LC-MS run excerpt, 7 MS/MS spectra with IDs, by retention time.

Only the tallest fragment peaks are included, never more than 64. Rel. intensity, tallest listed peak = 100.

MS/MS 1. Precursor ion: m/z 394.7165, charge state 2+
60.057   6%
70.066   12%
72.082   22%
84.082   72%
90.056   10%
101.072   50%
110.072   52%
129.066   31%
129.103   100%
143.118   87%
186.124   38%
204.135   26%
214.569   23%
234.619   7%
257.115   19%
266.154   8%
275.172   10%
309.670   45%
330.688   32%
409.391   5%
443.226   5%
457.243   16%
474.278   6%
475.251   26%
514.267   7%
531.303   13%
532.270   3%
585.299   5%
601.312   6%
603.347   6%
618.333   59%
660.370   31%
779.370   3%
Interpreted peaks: y2 204.14, y3 275.17, y5 475.25, y6 603.35, y7 660.37, y7++ 330.69, b2 129.07, b5 443.23, b6 514.27, b7 585.30, y1-H2O 129.10, y2-H2O 186.12, y5-H2O 457.24, a2 101.07, Imm-K-NH3 84.08
Match: GAGKEAAGK
Conf.: high, 99%

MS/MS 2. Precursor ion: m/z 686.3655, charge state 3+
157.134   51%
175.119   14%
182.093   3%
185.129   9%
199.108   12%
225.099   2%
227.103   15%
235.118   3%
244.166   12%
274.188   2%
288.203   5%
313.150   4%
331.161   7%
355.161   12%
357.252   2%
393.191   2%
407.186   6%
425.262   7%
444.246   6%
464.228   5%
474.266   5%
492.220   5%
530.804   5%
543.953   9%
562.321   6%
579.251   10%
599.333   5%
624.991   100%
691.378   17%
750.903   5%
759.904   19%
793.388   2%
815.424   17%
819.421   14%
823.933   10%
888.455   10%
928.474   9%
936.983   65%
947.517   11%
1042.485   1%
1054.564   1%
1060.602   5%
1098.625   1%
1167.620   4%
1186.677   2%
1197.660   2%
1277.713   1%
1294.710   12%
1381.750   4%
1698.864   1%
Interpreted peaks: y1 175.12, y2 288.20, y3 425.26, y4 562.32, y6 819.42, y7 947.52, y7++ 474.27, y8 1060.60, y8++ 530.80, y9 1197.66, y9++ 599.33, y10 1294.71, y11 1381.75, y11++ 691.38, y12++ 759.90, y13++ 823.93, y14++ 888.46, y15++ 936.98, y15+++ 624.99, b2 185.13, y12-H2O++ 750.90, y13-NH3++ 815.42, y15-NH3++ 928.47, a2 157.13, int PE-CO 199.11, int HS 225.10, int PE 227.10, int PH 235.12, int PEQ 355.16, int PEQH 492.22, int PEQHS 579.25
Match: AIPEQHSPHLKEQHHIR
Conf.: high, 99%

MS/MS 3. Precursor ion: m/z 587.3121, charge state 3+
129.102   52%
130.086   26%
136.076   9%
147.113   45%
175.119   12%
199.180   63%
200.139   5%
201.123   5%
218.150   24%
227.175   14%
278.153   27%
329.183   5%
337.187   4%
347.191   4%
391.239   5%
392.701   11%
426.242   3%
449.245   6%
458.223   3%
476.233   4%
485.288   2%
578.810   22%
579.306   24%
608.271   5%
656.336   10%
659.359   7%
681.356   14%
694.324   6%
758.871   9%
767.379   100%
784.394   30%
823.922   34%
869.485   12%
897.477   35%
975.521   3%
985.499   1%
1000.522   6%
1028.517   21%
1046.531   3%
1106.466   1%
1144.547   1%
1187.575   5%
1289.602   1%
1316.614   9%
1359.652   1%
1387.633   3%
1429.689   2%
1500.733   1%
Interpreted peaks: y1 147.11, y2 218.15, y3 347.19, y4 476.23, y8 975.52, y11++ 681.36, y13++ 767.38, y14++ 823.92, b2 227.18, y1-H2O 129.10, y1-NH3 130.09, y2-H2O 200.14, y2-NH3 201.12, y3-H2O 329.18, y4-H2O 458.22, y13-NH3++ 758.87, a2 199.18
Match: LLGDEEKRPFVEEAK
Conf.: high, 99%

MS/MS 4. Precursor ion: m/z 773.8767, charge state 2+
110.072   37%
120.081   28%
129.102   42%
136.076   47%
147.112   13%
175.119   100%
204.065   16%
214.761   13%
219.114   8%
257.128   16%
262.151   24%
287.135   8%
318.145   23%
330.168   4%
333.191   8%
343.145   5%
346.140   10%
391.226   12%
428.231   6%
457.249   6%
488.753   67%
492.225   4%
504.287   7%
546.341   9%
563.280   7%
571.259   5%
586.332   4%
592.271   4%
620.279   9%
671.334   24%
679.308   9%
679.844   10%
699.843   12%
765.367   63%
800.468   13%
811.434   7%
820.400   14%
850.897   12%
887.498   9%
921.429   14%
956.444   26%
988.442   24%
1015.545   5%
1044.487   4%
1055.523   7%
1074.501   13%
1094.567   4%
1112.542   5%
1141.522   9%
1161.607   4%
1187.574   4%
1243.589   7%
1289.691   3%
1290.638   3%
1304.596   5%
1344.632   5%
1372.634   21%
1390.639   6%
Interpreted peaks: y1 175.12, y4 492.23, y6 620.28, y8 820.40, y9++ 488.75, y13++ 679.84, b4 343.15, b6 571.26, b11 1055.52, b12 1112.54, b13 1243.59, b14 1372.63, y2-NH3 287.14, y10-NH3 1074.50, y11-NH3 1187.57, y13-NH3++ 671.33, y14-NH3++ 699.84, a14 1344.63, prec-NH3++ 765.37
Match: MGPGIDRISGAGMER
Conf.: high, 99%

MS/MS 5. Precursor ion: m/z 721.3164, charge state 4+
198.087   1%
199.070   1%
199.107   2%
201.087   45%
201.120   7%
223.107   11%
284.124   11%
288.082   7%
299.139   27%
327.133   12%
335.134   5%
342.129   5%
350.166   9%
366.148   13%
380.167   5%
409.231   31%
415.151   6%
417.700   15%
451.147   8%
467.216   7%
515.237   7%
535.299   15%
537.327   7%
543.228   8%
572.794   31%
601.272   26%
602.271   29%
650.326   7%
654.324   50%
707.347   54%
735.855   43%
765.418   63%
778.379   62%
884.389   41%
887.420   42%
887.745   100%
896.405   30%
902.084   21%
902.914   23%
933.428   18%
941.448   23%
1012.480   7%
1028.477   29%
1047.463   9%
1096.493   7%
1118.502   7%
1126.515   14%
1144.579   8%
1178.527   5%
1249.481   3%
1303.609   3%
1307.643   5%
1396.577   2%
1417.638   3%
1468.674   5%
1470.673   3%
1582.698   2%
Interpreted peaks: y3 409.23, y4 537.33, y6 765.42, y10 1144.58, y10++ 572.79, y11 1307.64, y11++ 654.32, y12++ 735.86, y15++ 902.91, b3 366.15, b11 1249.48, int DGD 288.08, int GNY 335.13, int GQGH 380.17, int YDGD 451.15
Match: VCYYYDGDVGNYYYGQGHPMKPHR
Conf.: fairly high, 90%
Probably mixed in: AMRENPYANAGKNPDEVSYAGDNFVR (4+, m/z 722.09): y4 535.30, b5 602.27, y5 650.33, y6 707.35, y7 778.38, b8 933.43, y8 941.45, y9 1028.48, b9 1047.46, b10 1118.50, y13 1468.67

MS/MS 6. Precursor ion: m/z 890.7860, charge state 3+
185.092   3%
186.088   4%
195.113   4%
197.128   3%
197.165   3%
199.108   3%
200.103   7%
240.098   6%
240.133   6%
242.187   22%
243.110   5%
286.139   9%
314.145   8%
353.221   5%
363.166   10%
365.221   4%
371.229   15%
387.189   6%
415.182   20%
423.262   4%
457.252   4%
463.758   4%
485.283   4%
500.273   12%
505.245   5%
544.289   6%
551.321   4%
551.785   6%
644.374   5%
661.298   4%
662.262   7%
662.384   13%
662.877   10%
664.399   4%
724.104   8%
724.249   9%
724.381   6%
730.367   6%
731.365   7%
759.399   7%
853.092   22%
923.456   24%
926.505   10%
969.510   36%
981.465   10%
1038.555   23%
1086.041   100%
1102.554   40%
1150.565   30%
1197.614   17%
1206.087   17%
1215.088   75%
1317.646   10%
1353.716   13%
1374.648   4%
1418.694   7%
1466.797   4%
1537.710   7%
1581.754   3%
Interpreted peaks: y8 926.51, y8++ 463.76, y12++ 662.38, y16++ 923.46, y19++ 1086.04, y20++ 1150.57, y21++ 1215.09, y22+++ 853.09, b2 242.19, b3 371.23, b4 500.27, y21-H2O++ 1206.09, b3-H2O 353.22, int QG 186.09, int QQG 314.15, int KEE 387.19
Match: IKEEPLDDEYDRAVAPQQGLLDR
Conf.: fairly high, 90%

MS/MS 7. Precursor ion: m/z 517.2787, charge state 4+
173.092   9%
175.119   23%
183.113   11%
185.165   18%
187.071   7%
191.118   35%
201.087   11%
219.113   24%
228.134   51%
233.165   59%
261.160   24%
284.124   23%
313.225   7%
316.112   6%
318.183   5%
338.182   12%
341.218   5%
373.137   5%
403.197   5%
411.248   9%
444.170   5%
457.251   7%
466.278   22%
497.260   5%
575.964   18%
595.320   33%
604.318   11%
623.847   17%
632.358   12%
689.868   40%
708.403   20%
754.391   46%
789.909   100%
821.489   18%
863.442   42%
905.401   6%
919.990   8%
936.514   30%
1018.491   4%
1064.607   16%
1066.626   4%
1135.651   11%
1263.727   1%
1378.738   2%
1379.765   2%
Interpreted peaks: y1 175.12, y2 338.18, y3 466.28, y4 595.32, y5 708.40, y6 821.49, y6++ 411.25, y7 936.51, y8 1064.61, y9 1135.65, y10++ 632.36, y11 1378.74, y11++ 689.87, y12++ 754.39, y13++ 789.91, y14++ 863.44, y14+++ 575.96, y15++ 919.99, b3 228.13, b4 341.22, y10-NH3++ 623.85, a4 313.23, int AE-CO 173.09, int FA-CO 191.12, int AE 201.09, int FA 219.11, int LF-CO 233.17, int LF 261.16, int AED 316.11, int EDQ 373.14, int AEDQ 444.17
Match: AGVLFAEDQAKDLLEKYR
Conf.: high, 99%

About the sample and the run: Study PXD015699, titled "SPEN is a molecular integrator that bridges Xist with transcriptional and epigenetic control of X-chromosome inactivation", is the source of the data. The origin of the sample is Mus musculus. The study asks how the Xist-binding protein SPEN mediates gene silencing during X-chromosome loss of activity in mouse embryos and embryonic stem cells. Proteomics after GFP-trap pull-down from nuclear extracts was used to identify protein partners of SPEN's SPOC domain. Conditions of this sample: material: nuclear extract; extract: GFP-trap immunoprecipitate. Digest: trypsin. Fragment spectra were generated by HCD and measured on Q Exactive HF-X.